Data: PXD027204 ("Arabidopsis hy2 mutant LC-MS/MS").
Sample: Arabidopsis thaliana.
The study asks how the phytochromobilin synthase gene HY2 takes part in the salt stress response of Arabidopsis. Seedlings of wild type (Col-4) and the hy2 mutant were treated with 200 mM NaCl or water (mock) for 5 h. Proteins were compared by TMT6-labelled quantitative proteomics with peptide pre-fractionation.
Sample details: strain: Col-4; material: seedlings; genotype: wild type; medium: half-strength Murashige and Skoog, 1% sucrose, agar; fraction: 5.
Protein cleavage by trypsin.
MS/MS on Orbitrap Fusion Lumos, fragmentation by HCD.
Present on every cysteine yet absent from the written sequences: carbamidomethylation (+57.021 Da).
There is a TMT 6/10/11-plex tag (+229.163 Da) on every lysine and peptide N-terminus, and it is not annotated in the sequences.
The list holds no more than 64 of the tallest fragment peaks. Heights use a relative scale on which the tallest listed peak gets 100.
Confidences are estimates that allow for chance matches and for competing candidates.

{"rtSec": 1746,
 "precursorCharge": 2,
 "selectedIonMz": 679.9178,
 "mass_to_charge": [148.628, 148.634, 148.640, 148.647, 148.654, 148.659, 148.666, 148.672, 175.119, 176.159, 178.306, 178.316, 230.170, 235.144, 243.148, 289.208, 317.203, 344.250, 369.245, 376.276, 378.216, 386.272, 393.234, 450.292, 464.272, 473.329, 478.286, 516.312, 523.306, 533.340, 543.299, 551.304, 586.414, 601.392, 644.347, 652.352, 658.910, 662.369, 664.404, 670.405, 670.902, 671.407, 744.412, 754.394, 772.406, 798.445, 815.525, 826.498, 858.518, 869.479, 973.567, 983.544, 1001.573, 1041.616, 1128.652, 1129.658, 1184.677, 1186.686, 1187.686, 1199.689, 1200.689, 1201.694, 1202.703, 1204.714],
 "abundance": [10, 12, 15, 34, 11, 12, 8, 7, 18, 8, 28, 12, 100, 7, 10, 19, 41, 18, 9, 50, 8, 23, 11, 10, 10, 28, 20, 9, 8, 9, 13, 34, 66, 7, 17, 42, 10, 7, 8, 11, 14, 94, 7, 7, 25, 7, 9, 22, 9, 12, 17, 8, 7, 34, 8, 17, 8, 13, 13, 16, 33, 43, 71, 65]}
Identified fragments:
- y1, 376.28
- y2, 473.33
- y4, 601.39
- y6, 826.50
- y7, 973.57
- b1, 386.27
- b2, 533.34
- b2-17, 516.31
- b5-17, 798.45
- b6-17, 869.48
- p-17^2+, 671.41
- intact tag, 230.17
Interpretation: RFPQGAPK
ID confidence: 0.95
Elemental formula: C57[13C]8H105N15[15N]2O14
Calculated mass: 1357.8236 Da
Cleavages seen: 5 of 7
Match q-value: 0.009
Source protein: Xyloglucan endotransglucosylase/hydrolase protein 24 (XTH24, P24806)
Observed mass: 1357.821 Da
Stretches of unproven order: P3-Q4, G5-A6
Probable co-eluting peptide: SPETQPIK (2+), giving b3 543.30, y3 586.41, b4 644.35, b5 772.41, y5 815.53, y7 1041.62